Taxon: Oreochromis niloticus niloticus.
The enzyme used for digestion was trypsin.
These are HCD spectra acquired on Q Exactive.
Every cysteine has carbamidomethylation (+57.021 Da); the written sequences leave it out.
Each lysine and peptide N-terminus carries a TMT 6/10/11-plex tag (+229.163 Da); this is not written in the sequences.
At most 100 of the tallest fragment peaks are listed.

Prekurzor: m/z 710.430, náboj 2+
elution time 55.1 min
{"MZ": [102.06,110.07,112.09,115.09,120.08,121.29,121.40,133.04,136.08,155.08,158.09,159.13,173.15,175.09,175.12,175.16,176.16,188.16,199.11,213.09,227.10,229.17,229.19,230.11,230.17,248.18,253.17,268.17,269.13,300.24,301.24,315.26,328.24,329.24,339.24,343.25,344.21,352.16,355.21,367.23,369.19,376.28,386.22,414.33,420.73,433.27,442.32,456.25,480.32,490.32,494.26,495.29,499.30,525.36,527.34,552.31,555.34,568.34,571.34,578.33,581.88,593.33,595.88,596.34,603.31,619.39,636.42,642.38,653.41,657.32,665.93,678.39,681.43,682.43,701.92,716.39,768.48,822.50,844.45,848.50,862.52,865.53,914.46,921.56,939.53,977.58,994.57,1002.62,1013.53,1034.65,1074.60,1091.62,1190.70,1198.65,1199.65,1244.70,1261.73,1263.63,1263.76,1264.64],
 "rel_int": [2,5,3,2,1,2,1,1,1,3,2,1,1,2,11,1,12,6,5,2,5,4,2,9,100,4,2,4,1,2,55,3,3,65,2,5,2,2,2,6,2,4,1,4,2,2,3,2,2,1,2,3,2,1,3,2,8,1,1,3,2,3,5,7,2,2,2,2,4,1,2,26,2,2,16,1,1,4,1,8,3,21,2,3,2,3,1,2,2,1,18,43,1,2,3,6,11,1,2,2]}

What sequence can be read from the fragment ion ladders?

The precursor's neutral mass is 1418.845 Da, given m/z 710.430 and charge 2+.

From the C-terminus, the y series, with water plus one proton (19.018) as its origin:
y2 230.11: +211.09 = a gap that may be N + P (this step gives no order)
y3 386.22: +156.11 = R
y4 499.30: +113.08 = L/I
y ion 768.48: +269.18 = a gap that may be L/I + R (this step gives no order)
y ion 865.53: +97.05 = P
y ion 994.57: +129.04 = E
y ion 1091.62: +97.05 = P
Difference between MH+ and the last y ion: 328.23 = V with the terminal +229.16

Series: b; read from: N-terminus; start: a proton (1.007):
b1 329.24: +328.23 = V with the terminal +229.16
b3 555.34: +226.10 = a gap that may be E + P (this step gives no order)
b ion 822.50: +267.16 = a gap of unknown composition
b ion 921.56: +99.06 = V
b ion 1034.65: +113.09 = L/I
From the end of the b ladder to the whole peptide (MH+, less water): 367.19 = a gap of unknown composition

From b 822.50, y 768.48 and the neutral mass: 170.12 = a gap that may be A + V, or G + L/I (this step gives no order)

Together the steps give VPEP[170.12]VLR[211.09], with each open stretch written as its mass. Leu and Ile weigh the same, so both are written L.

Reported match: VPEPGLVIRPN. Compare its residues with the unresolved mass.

The gap of 170.12 is GL, calculated 170.106.
The gap of 211.09 is PN, calculated 211.096.
The whole peptide comes to 1418.845 Da, against 1418.845 measured.

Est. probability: 0.99
Ions assigned:
- 102.06: imm E
- 112.09: imm R-NH3
- 155.08: int PG
- 199.11: int PE-CO
- 213.09: y2-NH3
- 227.10: int PE
- 230.11: y2
- 230.17: whole tag
- 268.17: int PGL
- 301.24: a1
- 329.24: b1
- 367.23: int PGLV
- 369.19: y3-NH3
- 386.22: y3
- 433.27: y8++
- 480.32: int PGLVI
- 494.26: int PEPGL
- 499.30: y4
- 527.34: a3
- 555.34: b3
- 593.33: int PEPGLV
- 595.88: b9++
- 636.42: int PGLVIR
- 701.92: prec-NH3++
- 768.48: y7
- 822.50: b6
- 848.50: y8-NH3
- 865.53: y8
- 921.56: b7
- 994.57: y9
- 1034.65: b8
- 1074.60: y10-NH3
- 1091.62: y10